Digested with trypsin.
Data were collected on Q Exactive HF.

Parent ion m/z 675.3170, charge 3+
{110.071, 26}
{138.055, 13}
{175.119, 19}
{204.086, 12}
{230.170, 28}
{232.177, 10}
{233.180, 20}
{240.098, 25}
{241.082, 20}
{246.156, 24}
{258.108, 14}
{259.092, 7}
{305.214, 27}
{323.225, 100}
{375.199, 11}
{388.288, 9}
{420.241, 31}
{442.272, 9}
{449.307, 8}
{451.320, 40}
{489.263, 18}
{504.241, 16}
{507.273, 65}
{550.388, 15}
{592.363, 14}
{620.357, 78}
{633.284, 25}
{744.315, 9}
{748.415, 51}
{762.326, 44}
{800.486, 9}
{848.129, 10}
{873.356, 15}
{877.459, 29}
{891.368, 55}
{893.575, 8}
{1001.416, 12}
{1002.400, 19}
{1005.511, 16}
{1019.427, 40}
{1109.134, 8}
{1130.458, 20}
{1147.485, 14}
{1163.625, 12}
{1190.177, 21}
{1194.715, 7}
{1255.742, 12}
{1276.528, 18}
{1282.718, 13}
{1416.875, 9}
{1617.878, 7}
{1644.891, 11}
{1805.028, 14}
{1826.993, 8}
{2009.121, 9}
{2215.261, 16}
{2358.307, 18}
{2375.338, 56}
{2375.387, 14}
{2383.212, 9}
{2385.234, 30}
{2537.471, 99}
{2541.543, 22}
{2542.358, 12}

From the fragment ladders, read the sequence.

Precursor: m/z 675.3170; charge: 3+; neutral mass: 2022.929 Da.

y ions in order from the C-terminus, measured from water plus a proton (19.018):
y1 175.119: +156.101 = R
y2 246.156: +71.037 = A
y3 375.199: +129.043 = E
y4 504.241: +129.042 = E
y5 633.284: +129.043 = E
y6 762.326: +129.042 = E
y7 891.368: +129.042 = E
y8 1019.427: +128.059 = Q
y9 1147.485: +128.058 = Q
y10 1276.528: +129.043 = E
What is left from the last y ion to MH+: 747.41 = residues left unassigned

b ladder from the N-terminus, baseline proton = 1.007:
b1 420.241: +419.234 = perhaps D, after taking off the terminal +304.21
b2 507.273: +87.032 = S
b3 620.357: +113.084 = L/I
b4 748.415: +128.058 = Q
b5 877.459: +129.044 = E
b6 1005.511: +128.052 = Q

That gives <419.234>SLQEQQEEEEEAR; these steps do not settle the rest. L stands for leucine or isoleucine, which have the same mass.

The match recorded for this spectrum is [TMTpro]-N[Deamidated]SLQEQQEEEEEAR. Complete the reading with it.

- [TMTpro]-N[Deamidated]: calculated 419.234, observed 419.234
Whole peptide: calculated 2022.930 Da, measured 2022.929.

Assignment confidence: confident
Explained peaks:
- b3, 620.36
- b2, 507.27
- y7, 891.37
- b4, 748.42
- y6, 762.33
- y8, 1019.43
- b1, 420.24
- b5, 877.46
- cleaved tag, 305.21
- y5, 633.28
- internal QE-H2O, 240.10
- y2, 246.16
- y9-NH3, 1130.46
- internal EE-H2O, 241.08
- y1, 175.12
- y8-NH3, 1002.40
- y10, 1276.53
- b2-H2O, 489.26
- y4, 504.24
- b6, 1005.51
- y7-H2O, 873.36
- y9, 1147.49
- internal QE, 258.11
- a3, 592.36
- y8-H2O, 1001.42
- y3, 375.20
- y6-H2O, 744.32
- internal EE, 259.09